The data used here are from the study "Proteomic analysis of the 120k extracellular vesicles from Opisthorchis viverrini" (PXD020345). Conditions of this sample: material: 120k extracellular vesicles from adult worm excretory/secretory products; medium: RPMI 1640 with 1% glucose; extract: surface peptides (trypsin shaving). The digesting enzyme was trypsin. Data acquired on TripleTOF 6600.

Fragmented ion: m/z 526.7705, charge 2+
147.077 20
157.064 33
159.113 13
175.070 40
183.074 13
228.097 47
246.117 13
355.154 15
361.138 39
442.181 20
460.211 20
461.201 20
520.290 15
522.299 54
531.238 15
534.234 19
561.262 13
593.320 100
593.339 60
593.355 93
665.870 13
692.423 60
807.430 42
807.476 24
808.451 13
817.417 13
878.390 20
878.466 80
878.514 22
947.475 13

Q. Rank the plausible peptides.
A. SSADVASLFR (99%)

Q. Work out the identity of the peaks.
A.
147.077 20 a2
157.064 33 none
159.113 13 none
175.070 40 b2
183.074 13 none
228.097 47 b3-H2O
246.117 13 none
355.154 15 none
361.138 39 b4
442.181 20 none
460.211 20 none
461.201 20 none
520.290 15 none
522.299 54 y4
531.238 15 b6
534.234 19 none
561.262 13 none
593.320 100 none
593.339 60 y5
593.355 93 none
665.870 13 none
692.423 60 none
807.430 42 y7
807.476 24 none
808.451 13 none
817.417 13 none
878.390 20 none
878.466 80 y8
878.514 22 none
947.475 13 y9-H2O

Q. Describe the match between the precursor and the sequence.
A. A theoretical m/z of 526.7722 puts the error at -3.2 ppm.

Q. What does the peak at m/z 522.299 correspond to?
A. Peak m/z 522.299 -> y4: the last 4 residues (SLFR), charge 1+.

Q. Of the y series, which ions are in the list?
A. y4, y5, y7 and y8.